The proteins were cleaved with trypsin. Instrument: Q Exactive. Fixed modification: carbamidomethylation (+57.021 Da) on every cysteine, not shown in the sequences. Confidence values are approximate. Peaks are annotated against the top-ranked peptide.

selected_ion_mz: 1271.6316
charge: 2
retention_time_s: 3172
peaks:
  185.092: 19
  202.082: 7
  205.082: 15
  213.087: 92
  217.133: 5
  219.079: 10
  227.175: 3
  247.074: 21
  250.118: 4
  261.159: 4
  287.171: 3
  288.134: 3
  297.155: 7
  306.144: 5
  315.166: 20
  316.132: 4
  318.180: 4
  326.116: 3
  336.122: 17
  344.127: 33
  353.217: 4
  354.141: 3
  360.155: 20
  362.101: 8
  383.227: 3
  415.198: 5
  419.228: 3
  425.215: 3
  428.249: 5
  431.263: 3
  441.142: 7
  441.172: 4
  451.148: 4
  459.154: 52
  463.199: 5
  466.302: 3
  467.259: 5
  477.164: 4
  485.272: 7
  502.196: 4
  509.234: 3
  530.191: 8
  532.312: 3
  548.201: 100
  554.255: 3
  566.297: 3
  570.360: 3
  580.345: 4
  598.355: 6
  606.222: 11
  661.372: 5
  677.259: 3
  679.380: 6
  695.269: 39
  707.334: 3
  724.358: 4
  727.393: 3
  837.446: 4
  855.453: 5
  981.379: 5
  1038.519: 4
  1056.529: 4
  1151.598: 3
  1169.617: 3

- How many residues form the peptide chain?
  24 amino acid residues.

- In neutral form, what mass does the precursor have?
  2541.249 Da, which is the difference m/z − 1.00728 multiplied by 2.

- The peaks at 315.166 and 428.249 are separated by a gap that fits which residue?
  Spacing 113.083 -> leucine or isoleucine (L/I), residue mass 113.084.

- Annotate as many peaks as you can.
  y5 at 548.201 | internal-PD at 213.087 | internal-PDMD at 459.154 | y6 at 695.269 | internal-PDM at 344.127 | internal-DM at 247.074 | b3 at 315.166 | internal-FPD at 360.155 | internal-PD-CO at 185.092 | y3 at 336.122 | y2 at 205.082 | internal-DM-CO at 219.079 | y5-H2O at 530.191 | internal-DMD at 362.101 | b2 at 202.082 | b3-H2O at 297.155 | b5 at 485.272 | b6 at 598.355 | internal-FTG at 306.144 | b4 at 428.249 | b9 at 855.453 | b5-H2O at 467.259 | internal-GFL at 318.180 | b11 at 1056.529 | b9-H2O at 837.446 | y4 at 451.148 | b6-H2O at 580.345 | internal-IF at 261.159 | b11-H2O at 1038.519 | b12-H2O at 1151.598 | b7 at 727.393 | b12 at 1169.617 | a6 at 570.360 | internal-LL at 227.175 | internal-IFTG at 419.228 | y6-H2O at 677.259 | internal-GFLL at 431.263 | a3 at 287.171 | internal-FTG-H2O at 288.134

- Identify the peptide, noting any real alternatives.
  NSLLGIEGANSIFTGFLLFPDMDA (prob. 0.99)